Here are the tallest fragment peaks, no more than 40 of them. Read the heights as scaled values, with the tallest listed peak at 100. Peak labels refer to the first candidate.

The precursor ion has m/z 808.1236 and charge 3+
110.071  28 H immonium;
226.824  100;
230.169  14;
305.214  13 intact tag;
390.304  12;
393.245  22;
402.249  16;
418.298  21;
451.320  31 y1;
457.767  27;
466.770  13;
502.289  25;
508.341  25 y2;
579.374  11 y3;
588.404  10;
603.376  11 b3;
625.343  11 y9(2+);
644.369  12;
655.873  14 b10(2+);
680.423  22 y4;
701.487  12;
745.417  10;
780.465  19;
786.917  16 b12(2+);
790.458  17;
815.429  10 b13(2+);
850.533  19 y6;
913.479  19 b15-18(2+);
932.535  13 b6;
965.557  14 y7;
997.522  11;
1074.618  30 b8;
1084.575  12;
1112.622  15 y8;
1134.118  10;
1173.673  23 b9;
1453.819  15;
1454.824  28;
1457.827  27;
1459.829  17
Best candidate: [+304.2071]-ALNVTEAAVHFDGITAGK[+304.2071]
Certainty: 98%
Next best: none
Elemental formula: C96[13C]14H178N24[15N]4O32
Matched intensity: 42%
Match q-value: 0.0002
Protein match: Probable cytosol aminopeptidase (pepA, Q6MH10)
Location: 102-119
Organism: Bdellovibrio bacteriovorus
Measured neutral mass: 2421.349 Da

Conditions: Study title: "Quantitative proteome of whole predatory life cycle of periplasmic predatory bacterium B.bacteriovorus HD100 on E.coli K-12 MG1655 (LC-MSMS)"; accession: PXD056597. The analysed material came from Bdellovibrio bacteriovorus HD100. Experimental condition: strain: HD100 and K-12 MG1655; material: cell pellet; genotype: wild type; medium: Ca/HEPES buffer. The sample was digested using trypsin. Instrument for these spectra: Orbitrap Fusion Lumos.